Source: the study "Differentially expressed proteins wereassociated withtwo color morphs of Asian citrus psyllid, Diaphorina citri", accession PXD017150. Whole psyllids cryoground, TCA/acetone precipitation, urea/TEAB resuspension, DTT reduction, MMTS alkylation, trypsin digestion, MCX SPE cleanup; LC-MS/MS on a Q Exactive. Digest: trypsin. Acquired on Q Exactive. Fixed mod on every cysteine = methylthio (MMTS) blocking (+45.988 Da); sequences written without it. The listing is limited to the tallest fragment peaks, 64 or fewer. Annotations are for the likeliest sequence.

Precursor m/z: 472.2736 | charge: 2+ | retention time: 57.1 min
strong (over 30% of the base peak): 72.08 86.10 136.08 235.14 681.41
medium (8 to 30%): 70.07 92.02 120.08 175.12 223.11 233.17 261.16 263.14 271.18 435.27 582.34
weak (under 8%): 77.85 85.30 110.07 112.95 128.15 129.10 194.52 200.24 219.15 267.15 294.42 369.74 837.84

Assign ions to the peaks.
y1 +R = 175.12 | y3 +FI = 435.27 | y4 +F = 582.34 | y5 +V = 681.41 | b2 +YV = 263.14 | y2-NH3 = 271.18 | a2 = 235.14 | int(FI-CO) = 233.17 | int(FI) = 261.16 | imm V = 72.08 | imm L/I = 86.10 | imm F = 120.08 | imm Y = 136.08

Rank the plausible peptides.
YVVFFIR (very high)

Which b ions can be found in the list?
b2.

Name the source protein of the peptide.
Cofilin/actin-depolymerizing factor homolog isoform X1 (LOC103509384, A0A1S3D1A8), residues 26 to 32.

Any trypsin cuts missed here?
There are none.

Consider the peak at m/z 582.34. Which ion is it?
m/z 582.34 is due to y4, that is, the last 4 residues (FFIR), charge 1+.